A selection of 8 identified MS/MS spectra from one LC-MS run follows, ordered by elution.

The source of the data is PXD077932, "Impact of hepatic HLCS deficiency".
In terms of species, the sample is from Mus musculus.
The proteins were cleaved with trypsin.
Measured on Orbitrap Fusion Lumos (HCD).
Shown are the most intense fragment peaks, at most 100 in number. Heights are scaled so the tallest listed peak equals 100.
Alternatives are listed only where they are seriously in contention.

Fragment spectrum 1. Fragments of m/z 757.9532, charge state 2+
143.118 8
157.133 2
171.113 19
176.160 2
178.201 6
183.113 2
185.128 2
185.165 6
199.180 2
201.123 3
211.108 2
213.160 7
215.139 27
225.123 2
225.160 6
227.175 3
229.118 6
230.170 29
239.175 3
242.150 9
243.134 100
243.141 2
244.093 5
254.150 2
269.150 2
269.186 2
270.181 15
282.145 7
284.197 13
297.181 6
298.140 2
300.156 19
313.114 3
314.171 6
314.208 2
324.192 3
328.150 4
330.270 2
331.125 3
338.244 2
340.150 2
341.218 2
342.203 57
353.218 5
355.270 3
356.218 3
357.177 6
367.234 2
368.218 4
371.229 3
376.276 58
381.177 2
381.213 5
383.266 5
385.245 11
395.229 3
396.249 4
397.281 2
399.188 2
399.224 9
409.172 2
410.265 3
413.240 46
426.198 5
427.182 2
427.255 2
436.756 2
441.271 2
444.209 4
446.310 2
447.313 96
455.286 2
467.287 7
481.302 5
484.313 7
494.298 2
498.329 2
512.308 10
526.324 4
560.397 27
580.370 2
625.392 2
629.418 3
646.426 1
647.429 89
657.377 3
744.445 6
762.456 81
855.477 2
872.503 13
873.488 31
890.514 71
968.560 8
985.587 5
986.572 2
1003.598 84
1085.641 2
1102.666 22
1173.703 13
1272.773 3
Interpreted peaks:
y1 376.28
y2 447.31
y3 560.40
y4 647.43
y5 762.46
y6 890.51
y7 1003.60
y8 1102.67
y9 1173.70
y10 1272.77
b2 243.13
b3 342.20
b4 413.24
b5 512.31
b6 625.39
y4-18 629.42
y5-18 744.45
y6-18 872.50
y6-17 873.49
y6-18^2 436.76
y7-18 985.59
y7-17 986.57
y8-17 1085.64
b2-18 225.12
b3-18 324.19
b4-18 395.23
b5-18 494.30
a2 215.14
a3 314.21
a4 385.25
a5 484.31
int VA-28 143.12
int IA-28 157.13
int VA 171.11
int SI-18 183.11
int IA 185.13
int VL-28 185.17
int SI 201.12
int EV-18 211.11
int VL 213.16
int EV 229.12
int LQ 242.15
int QD 244.09
int VAV 270.18
int EVA-18 282.15
int AVL 284.20
int EVA 300.16
int QDS-18 313.11
int QDS 331.13
int VLQ 341.22
int LQD 357.18
int VAVL 383.27
int EVAV 399.22
int LQDS 444.21
cleaved tag 230.17
First choice: LEVAVLQDSIAK[TMT6plex]
Probability correct: 99%
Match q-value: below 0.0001
Protein match: Proline dehydrogenase 1, mitochondrial (Prodh, Q9WU79)

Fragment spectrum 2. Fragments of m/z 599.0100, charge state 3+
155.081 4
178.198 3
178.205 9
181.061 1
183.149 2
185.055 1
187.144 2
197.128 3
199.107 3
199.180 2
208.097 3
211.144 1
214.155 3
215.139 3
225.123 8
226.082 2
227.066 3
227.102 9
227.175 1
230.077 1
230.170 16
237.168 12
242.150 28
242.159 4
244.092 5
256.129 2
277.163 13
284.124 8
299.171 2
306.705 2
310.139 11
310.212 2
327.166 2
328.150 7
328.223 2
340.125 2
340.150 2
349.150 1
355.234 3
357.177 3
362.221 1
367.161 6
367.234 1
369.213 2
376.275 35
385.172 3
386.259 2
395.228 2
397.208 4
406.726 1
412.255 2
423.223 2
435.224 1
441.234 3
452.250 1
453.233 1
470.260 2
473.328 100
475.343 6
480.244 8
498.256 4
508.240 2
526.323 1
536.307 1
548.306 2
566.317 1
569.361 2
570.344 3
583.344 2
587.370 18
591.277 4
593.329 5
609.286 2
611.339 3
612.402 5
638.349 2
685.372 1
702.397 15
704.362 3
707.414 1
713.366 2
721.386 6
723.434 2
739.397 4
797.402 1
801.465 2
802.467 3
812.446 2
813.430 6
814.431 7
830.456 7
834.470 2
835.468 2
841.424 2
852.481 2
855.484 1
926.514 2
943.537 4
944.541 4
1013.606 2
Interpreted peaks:
y1 376.28
y2 473.33
y2^2 237.17
y3 587.37
y4 702.40
y5 830.46
y6 943.54
b2 242.15
b3 355.23
b4 412.26
b6 638.35
b7 739.40
b8 852.48
y3-18 569.36
y3-17 570.34
y4-17 685.37
y5-18 812.45
y5-17 813.43
y5-18^2 406.73
y6-17 926.51
b2-17 225.12
b4-17 395.23
b7-18 721.39
b8-18 834.47
a2 214.16
precursor-17^3 593.33
int GP 155.08
int TL-28 187.14
int TL-18 197.13
int PE-28 199.11
int LL-28 199.18
int TL 215.14
int PE 227.10
int LL 227.18
int DN 230.08
int QD 244.09
int GPE 284.12
int QLG 299.17
int PET-18 310.14
int TLL-18 310.21
int PET 328.15
int TLL 328.22
int LQD 357.18
int GPET 385.17
int LGPE 397.21
int PETL 441.23
int LLQD 470.26
cleaved tag 230.17
b8-18 isotope 835.47
y6 isotope 944.54
First choice: LQLGPETLLQDNPK[TMT6plex]
Probability correct: 99%
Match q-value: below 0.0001
Protein match: Alpha-methylacyl-CoA racemase (Amacr, O09174)

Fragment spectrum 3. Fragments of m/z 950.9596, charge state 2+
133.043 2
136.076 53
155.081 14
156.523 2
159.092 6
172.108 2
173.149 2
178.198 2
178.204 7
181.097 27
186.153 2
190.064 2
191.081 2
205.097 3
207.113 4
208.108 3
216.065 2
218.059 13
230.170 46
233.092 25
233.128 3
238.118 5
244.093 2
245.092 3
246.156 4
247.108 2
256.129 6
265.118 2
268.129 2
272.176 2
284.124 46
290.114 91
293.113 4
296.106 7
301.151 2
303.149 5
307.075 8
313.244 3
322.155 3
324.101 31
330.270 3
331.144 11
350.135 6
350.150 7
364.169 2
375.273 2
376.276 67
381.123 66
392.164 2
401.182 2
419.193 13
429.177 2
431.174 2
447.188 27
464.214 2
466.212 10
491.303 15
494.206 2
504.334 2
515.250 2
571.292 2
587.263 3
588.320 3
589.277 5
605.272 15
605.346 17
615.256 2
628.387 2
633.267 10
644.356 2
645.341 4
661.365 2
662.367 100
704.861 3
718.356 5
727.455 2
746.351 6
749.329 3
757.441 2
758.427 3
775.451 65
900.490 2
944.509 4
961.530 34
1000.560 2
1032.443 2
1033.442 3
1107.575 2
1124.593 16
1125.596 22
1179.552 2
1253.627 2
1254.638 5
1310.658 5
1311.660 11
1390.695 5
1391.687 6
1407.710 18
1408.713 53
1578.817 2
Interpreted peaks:
y1 376.28
y2 491.30
y3 605.35
y4 662.37
y5 775.45
y6 961.53
y7 1124.59
y8 1253.63
y9 1310.66
y10 1407.71
b2 324.10
b3 381.12
b4 494.21
y3-17 588.32
y4-18 644.36
y4-17 645.34
y5-18 757.44
y5-17 758.43
y6-17 944.51
y7-17 1107.58
y10-17 1390.70
a2 296.11
a4 466.21
int PG 155.08
int C[Carbamidomethyl]G-28 190.06
int C[Carbamidomethyl]G 218.06
int EY-28 265.12
int PGE 284.12
int EY 293.11
int YW-28 322.16
int C[Carbamidomethyl]GL 331.14
int GEY 350.14
int YW 350.15
int PGEY 447.19
int PGEYW 633.27
int PGEYWL 746.35
immonium C(cam) 133.04
immonium Y 136.08
immonium W 159.09
cleaved tag 230.17
y7 isotope 1125.60
y10-17 isotope 1391.69
First choice: YC[Carbamidomethyl]GLPGEYWLGNDK[TMT6plex]
Probability correct: 99%
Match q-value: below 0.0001
Protein match: Fibrinogen beta chain (Fgb, Q8K0E8)

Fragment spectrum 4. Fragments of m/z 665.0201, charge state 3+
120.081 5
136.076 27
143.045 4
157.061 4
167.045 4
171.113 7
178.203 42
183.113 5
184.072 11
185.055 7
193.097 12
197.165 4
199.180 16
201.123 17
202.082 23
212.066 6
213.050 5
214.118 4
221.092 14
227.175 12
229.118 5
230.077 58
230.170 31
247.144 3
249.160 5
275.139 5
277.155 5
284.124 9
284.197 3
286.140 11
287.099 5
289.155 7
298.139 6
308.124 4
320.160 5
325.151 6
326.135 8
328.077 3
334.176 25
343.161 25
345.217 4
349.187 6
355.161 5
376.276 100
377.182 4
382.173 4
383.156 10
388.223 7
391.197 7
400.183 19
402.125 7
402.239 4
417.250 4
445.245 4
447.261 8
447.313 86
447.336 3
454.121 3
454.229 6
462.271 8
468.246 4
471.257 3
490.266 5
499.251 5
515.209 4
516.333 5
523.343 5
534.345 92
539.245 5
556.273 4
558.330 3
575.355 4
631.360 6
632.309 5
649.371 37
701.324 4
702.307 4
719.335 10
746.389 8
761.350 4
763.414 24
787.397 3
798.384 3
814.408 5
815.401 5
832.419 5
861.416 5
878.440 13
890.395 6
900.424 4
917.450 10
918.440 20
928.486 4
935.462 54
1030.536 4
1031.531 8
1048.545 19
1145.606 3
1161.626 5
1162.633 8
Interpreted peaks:
y1 376.28
y2 447.31
y3 534.35
y4 649.37
y5 763.41
y6 878.44
y7 935.46
y8 1048.55
y9 1161.63
b2 230.08
b3 343.16
b4 400.18
b5 499.25
b6 556.27
b7 719.34
b8 832.42
y3-18 516.33
y4-18 631.36
y5-17 746.39
y6-17 861.42
y7-18 917.45
y7-17 918.44
y8-18 1030.54
b2-18 212.07
b2-17 213.05
b3-18 325.15
b3-17 326.14
b4-18 382.17
b4-17 383.16
b6-17 539.25
b7-18 701.32
b7-17 702.31
b8-18 814.41
a2 202.08
a5 471.26
int LG 171.11
int GY-28 193.10
int LL-28 199.18
int DL-28 201.12
int GVG 214.12
int GY 221.09
int LL 227.18
int DL 229.12
int YL-28 249.16
int YL 277.16
int LLG 284.20
int DLG 286.14
int GDN 287.10
int VGY 320.16
int GYL 334.18
int GVGY 377.18
int GDND 402.13
int GYLL 447.26
immonium Y 136.08
cleaved tag 230.17
First choice: NDLGVGYLLLGDNDSAK[TMT6plex]
Probability correct: 99%
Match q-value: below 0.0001
Protein match: Aspartyl/asparaginyl beta-hydroxylase (Asph, Q8BSY0)

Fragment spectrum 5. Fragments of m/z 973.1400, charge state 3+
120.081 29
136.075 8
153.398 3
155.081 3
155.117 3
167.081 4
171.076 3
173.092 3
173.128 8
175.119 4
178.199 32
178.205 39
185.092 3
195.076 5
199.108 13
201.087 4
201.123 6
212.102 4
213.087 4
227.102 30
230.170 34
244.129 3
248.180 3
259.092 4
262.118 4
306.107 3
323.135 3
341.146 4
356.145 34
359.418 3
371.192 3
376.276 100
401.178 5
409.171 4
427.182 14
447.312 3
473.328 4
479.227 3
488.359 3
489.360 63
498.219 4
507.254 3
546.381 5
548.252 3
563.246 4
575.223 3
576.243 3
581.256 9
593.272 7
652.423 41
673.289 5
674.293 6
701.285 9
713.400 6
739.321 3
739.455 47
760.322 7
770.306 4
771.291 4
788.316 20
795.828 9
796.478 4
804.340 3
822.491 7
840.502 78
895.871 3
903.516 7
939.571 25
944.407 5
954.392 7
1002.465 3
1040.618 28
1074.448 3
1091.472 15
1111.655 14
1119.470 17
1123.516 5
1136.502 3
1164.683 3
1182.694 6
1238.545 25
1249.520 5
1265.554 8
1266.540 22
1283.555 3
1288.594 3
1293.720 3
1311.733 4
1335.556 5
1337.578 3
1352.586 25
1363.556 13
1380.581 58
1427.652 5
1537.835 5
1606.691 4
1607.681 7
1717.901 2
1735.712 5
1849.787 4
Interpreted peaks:
y1 376.28
y2 489.36
y3 652.42
y4 739.46
y5 840.50
y6 939.57
y7 1040.62
y8 1111.66
y9 1182.69
y10 1311.73
y12 1537.84
b3 401.18
b6 701.29
b7 788.32
b10 1119.47
b11 1266.54
b12 1380.58
b13^2 739.32
b15 1735.71
y5-18 822.49
y9-18 1164.68
y10-18 1293.72
b7-18 770.31
b7-17 771.29
b9-18 954.39
b11-17 1249.52
b12-17 1363.56
a6 673.29
a7 760.32
a10 1091.47
a11 1238.55
a12 1352.59
int AT-18 155.08
int SP-18 167.08
int AT 173.09
int TV-28 173.13
int SP 185.09
int PE-28 199.11
int EA 201.09
int TV 201.12
int NP 212.10
int PE 227.10
int AAT 244.13
int EE 259.09
int FN 262.12
int NPE-18 323.14
int NPE 341.15
int PEE 356.15
int PEEA 427.18
int PSFF 479.23
int PEEAA 498.22
int PSFFN 593.27
immonium F 120.08
immonium Y 136.08
cleaved tag 230.17
First choice: DEREGNSPSFFNPEEAATVTSYLK[TMT6plex]
Probability correct: 99%
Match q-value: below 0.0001
Protein match: Putative helicase MOV-10 (Mov10, P23249)

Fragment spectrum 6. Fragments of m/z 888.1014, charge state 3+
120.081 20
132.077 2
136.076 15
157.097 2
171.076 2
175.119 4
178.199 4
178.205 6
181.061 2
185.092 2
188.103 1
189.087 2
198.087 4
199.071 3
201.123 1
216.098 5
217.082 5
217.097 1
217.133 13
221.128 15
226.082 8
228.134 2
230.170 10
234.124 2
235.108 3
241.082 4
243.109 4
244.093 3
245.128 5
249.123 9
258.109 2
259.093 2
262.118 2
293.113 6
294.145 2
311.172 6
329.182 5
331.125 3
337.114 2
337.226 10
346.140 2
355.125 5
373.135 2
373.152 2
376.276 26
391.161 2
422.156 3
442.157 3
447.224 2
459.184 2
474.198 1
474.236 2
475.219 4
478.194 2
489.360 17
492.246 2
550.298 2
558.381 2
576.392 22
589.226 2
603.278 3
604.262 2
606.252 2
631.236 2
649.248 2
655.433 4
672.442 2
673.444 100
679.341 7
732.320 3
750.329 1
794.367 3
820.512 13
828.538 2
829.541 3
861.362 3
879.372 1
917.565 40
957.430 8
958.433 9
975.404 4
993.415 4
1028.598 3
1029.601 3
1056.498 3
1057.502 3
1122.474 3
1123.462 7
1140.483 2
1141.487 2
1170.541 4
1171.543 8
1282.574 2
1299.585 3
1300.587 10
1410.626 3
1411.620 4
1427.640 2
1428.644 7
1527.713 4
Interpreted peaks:
y1 376.28
y2 489.36
y3 576.39
y4 673.44
y4^2 337.23
y5 820.51
y6 917.57
b2 216.10
b3 329.18
b4 492.25
b6 750.33
b7 879.37
b8 993.42
b9 1140.48
y3-18 558.38
y4-18 655.43
y7-17 1028.60
b2-18 198.09
b2-17 199.07
b3-18 311.17
b4-18 474.24
b4-17 475.22
b5-18 603.28
b5-17 604.26
b6-18 732.32
b7-18 861.36
b8-18 975.40
b9-18 1122.47
b9-17 1123.46
a2 188.10
int PS-28 157.10
int PS 185.09
int SE-28 189.09
int SL 201.12
int SE 217.08
int FS-18 217.10
int PF-28 217.13
int EN-18 226.08
int NF-28 234.12
int FS 235.11
int EE-18 241.08
int NQ 243.11
int EN 244.09
int PF 245.13
int EE 259.09
int NF 262.12
int YE 293.11
int SEN 331.13
int EEN-18 355.13
int EEN 373.14
int ENF-18 373.15
int ENF 391.16
int YEE 422.16
int SENQ 459.18
int FSEN 478.19
immonium F 120.08
immonium Y 136.08
cleaved tag 230.17
y7-17 isotope 1029.60
b9 isotope 1141.49
First choice: QSLYEEENFFSENQPFPSLK[TMT6plex]
Probability correct: 99%
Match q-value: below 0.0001
Protein match: Glycerophosphocholine phosphodiesterase GPCPD1 (Gpcpd1, Q8C0L9)

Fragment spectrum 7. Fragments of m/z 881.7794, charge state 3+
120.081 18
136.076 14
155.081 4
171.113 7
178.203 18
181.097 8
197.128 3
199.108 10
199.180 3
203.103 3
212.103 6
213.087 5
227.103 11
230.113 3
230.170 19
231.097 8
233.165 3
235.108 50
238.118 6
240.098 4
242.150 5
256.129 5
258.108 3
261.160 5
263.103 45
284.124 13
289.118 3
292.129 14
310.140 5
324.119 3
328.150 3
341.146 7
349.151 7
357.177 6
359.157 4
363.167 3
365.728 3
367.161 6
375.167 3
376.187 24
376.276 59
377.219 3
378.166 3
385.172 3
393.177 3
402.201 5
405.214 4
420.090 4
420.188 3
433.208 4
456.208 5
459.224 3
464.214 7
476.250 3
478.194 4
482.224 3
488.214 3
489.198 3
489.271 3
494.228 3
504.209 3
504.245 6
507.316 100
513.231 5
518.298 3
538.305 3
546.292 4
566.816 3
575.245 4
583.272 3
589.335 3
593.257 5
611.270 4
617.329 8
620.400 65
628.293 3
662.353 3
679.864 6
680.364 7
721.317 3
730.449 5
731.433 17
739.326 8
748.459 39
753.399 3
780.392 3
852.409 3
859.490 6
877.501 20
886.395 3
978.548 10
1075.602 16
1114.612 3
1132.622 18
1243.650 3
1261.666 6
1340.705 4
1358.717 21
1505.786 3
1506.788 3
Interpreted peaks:
y1 376.28
y2 507.32
y3 620.40
y4 748.46
y5 877.50
y6 978.55
y7 1075.60
y7^2 538.31
y8 1132.62
y8^2 566.82
y9 1261.67
y10 1358.72
y10^2 679.86
y11 1505.79
y11^2 753.40
b2 263.10
b3 376.19
b4 489.27
b5 546.29
b6 617.33
b7 780.39
y4-18 730.45
y4-17 731.43
y5-18 859.49
y8-18 1114.61
y9-18 1243.65
y10-18 1340.71
a2 235.11
a5 518.30
a6 589.34
int GP 155.08
int LG 171.11
int PT-18 181.10
int PT 199.11
int TE-28 203.10
int QT-18 212.10
int TE-18 213.09
int PE 227.10
int QT 230.11
int TE 231.10
int FL-28 233.17
int GPT-18 238.12
int EQ-18 240.10
int QL 242.15
int GPT 256.13
int EQ 258.11
int FL 261.16
int PEG 284.12
int YQ 292.13
int PTE-18 310.14
int PTE 328.15
int QTE-18 341.15
int QTE 359.16
int AYQ 363.17
int YQT-18 375.17
int TEF 378.17
int EGPT 385.17
int YQT 393.18
int LGAY 405.21
int GAYQ 420.19
int PTEQ 456.21
int AYQT 464.21
int PEGPT 482.22
int PEGPTE 611.27
immonium F 120.08
immonium Y 136.08
cleaved tag 230.17
y10^2 isotope 680.36
y11 isotope 1506.79
First choice: DFLLGAYQTEFPEGPTEQLMK[TMT6plex]
Probability correct: 99%
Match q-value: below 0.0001
Protein match: Bifunctional epoxide hydrolase 2 (Ephx2, P34914)

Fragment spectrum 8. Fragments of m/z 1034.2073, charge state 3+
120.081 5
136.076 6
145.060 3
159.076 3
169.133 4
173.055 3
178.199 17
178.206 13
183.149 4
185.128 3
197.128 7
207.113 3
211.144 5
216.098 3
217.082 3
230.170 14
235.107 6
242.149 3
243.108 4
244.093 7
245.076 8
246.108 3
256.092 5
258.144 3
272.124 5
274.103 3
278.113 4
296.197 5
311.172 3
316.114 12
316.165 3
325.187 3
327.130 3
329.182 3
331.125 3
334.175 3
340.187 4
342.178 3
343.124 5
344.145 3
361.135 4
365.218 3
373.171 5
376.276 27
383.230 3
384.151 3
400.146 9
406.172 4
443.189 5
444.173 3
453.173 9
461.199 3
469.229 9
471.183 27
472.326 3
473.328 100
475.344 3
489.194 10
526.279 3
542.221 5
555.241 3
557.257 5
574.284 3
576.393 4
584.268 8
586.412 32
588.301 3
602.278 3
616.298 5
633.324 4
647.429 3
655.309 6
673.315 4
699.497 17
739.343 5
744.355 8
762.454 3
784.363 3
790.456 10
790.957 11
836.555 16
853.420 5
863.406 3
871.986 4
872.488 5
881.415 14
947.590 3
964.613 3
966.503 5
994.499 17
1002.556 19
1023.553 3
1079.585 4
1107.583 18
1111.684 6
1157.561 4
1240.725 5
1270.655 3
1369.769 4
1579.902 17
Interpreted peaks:
y1 376.28
y2 473.33
y3 586.41
y4 699.50
y5 836.56
y6 964.61
y7 1111.68
y8 1240.73
y9 1369.77
y11 1579.90
y11^2 790.46
y12^2 871.99
y17^2 1107.58
b2 145.06
b3 246.11
b4 361.14
b6 489.19
b7 602.28
b8 673.32
y6-17 947.59
b4-18 343.12
b5-18 400.15
b6-18 471.18
b7-18 584.27
b8-18 655.31
a6 461.20
a7 574.28
int GT 159.08
int DG 173.06
int PL-28 183.15
int AI 185.13
int AY-28 207.11
int PL 211.14
int TD 217.08
int AY 235.11
int GAI 242.15
int DGA 244.09
int DE 245.08
int GTD-18 256.09
int TGV 258.14
int GVD 272.12
int GTD 274.10
int DEA 316.11
int GTDG 331.13
int PLE 340.19
int VDE 344.15
int TGVD 373.17
int PLEE 469.23
int FQHL 526.28
int PLEEF 616.30
int PLEEFQ 744.36
immonium F 120.08
immonium Y 136.08
cleaved tag 230.17
y11^2 isotope 790.96
y12^2 isotope 872.49
First choice: SGTDGAIALTGVDEAYPLEEFQHLLPK[TMT6plex]
Probability correct: 99%
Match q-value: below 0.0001
Protein match: Xaa-Pro aminopeptidase 3 (Xpnpep3, B7ZMP1)